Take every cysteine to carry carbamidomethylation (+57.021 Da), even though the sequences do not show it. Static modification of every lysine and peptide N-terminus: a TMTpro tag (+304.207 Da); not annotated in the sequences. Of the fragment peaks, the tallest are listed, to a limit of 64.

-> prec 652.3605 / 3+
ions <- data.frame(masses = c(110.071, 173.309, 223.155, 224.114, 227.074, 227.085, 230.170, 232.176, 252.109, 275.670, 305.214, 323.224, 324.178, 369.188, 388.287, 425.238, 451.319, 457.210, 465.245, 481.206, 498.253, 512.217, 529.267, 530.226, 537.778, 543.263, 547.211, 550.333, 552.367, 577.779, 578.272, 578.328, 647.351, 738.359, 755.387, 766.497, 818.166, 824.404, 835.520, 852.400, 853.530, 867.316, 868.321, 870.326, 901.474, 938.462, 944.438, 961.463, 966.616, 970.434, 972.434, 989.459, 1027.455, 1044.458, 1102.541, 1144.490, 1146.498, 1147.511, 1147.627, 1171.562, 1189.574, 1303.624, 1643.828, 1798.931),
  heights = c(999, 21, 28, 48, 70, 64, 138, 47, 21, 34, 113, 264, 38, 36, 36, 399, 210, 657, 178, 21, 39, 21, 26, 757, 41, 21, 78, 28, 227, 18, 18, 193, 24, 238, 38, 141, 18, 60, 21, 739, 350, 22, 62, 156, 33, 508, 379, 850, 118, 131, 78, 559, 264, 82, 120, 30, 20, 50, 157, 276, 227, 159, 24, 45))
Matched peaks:
mz,ion
451.319,y1 +K
552.367,y2 +T
766.497,y4 +LT
853.530,y5 +S
966.616,y6 +L
465.245,b1 +C
578.328,b2 +I
738.359,b3 +C
852.400,b4 +N
989.459,b5 +H
1102.541,b6 +L
1189.574,b7 +S
835.520,y5-18
972.434,b5-17
543.263,b6-17(2+)
1171.562,b7-18
550.333,a2
824.404,a4
961.463,a5
224.114,NH-28 internal
252.109,NH internal
110.071,immonium H
305.214,whole tag
Plausible peptides:
  CICNHLSLTTK: 0.99
Mods: only the fixed ones; Chemical formula: C71[13C]14H145N19[15N]4O24S2; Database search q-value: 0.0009

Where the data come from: The sample originates from Rattus norvegicus. Sample details: material: primary neurons. Peptides were produced with trypsin as the protease. Acquisition instrument: Orbitrap Exploris 480. The software merged each recognised isotope cluster into one peak at charge 1.